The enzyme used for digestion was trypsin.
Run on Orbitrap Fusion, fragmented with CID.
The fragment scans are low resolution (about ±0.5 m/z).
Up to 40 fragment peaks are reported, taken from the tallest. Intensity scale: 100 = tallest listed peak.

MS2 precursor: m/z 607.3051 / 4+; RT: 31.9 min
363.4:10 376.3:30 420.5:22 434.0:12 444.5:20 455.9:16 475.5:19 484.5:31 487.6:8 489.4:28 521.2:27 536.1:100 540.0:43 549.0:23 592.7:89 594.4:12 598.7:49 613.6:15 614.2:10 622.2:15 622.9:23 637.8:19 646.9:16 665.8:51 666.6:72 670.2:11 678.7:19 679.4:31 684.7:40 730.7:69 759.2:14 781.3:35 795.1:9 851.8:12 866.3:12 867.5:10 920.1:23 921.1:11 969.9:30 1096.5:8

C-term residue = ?
Lysine, i.e. K.

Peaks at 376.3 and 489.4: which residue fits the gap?
The gap equals 113.1 and corresponds to leucine or isoleucine (L/I), which has a residue mass of 113.1.

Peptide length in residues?
The peptide is 18 residues long.

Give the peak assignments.
376.3	y1
489.4	y2
363.4	y4++
420.5	y5++
455.9	y6++
536.1	y7++
592.7	y8++
665.8	y9++
444.5	y9+++
730.7	y10++
487.6	y10+++
781.3	y11++
521.2	y11+++
866.3	b7
434.0	b7++
484.5	b8++
1096.5	b9
549.0	b9++
622.2	b10++
759.2	b12++
851.8	b14++
920.1	b15++
969.9	b16++
646.9	b16+++
684.7	b17+++
540.0	b9-H2O++

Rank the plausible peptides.
  NHQEEDLTEFLC(+57.02)ANHVLK(+229.16) [confident, 99%]